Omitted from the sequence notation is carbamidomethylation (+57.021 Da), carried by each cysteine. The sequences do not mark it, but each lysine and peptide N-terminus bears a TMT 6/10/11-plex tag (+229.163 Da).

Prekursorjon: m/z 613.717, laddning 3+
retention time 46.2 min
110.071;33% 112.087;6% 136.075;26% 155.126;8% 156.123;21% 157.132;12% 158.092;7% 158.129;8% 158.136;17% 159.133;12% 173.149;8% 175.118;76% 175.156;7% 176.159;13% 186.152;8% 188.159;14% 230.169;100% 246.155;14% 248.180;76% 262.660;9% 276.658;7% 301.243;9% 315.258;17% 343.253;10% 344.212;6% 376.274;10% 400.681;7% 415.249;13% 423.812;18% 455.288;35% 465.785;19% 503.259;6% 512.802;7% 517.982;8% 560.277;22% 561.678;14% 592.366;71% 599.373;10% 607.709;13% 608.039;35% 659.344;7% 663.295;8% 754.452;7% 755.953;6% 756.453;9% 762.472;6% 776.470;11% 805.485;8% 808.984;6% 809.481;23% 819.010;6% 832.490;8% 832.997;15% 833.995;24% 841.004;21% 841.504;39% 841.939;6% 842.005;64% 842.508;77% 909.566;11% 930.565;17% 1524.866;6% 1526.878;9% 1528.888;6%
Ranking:
  VKEDKTYIR: 90%
PTMs: only the fixed ones
Theoretical neutral mass: 1838.1234 Da
Share of listed intensity explained: 32%
Backbone bonds with an ion: 6 of 8
Source protein: Deoxynucleoside triphosphate triphosphohydrolase SAMHD1 (Samhd1, Q60710)
Location: 379-387
Protein's organism: Mus musculus
Precursor neutral mass: 1838.129 Da
Peak assignments:
112.087 → immonium R-NH3
136.075 → immonium Y
158.092 → y1-NH3+
175.118 → y1+
230.169 → cleaved tag
276.658 → y4++
301.243 → a1+
455.288 → y5++
465.785 → b4++
512.802 → y6++
607.709 → precursor-H2O+++
608.039 → precursor-NH3+++
755.953 → y8++
756.453 → y8++ isotope
776.470 → b7++
909.566 → y5+
930.565 → b4+

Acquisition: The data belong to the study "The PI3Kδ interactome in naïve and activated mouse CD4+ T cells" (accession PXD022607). The sample derives from Mus musculus. Enzyme used for proteolysis: trypsin. The instrument was Q Exactive Plus, and the fragmentation method was HCD.